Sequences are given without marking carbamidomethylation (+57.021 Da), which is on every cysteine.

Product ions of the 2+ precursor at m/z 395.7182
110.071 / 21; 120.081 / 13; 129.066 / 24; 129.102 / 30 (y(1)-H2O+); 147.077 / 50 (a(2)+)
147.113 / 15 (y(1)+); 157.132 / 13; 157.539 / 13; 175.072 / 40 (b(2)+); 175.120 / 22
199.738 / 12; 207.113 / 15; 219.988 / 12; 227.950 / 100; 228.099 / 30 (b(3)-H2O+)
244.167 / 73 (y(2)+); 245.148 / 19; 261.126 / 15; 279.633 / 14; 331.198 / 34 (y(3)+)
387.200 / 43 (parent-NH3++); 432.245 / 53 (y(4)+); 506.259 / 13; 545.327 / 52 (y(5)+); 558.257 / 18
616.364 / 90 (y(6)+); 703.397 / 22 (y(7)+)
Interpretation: SSAITSPK
How sure: high
Mods: none | Formula: C33H59N9O13 | Precursor error: -1.8 ppm | Bond coverage: 7 of 7 | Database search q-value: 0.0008 | Stretches of unproven order: none

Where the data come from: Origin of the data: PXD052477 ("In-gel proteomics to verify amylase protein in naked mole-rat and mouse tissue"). The study covers Mus musculus and Heterocephalus glaber. Tissue homogenized in RIPA, SDS-PAGE, gel bands (22-65 kDa) excised, reduced, alkylated, trypsin digested, StageTip cleanup; nanoLC C18 on Orbitrap Exploris 480 with FAIMS (-40/-60 V), DDA top 12. Sample conditions: extract: in-gel tryptic digest. Protein cleavage by trypsin. Mass spectrometer Orbitrap Exploris 480, fragmentation HCD.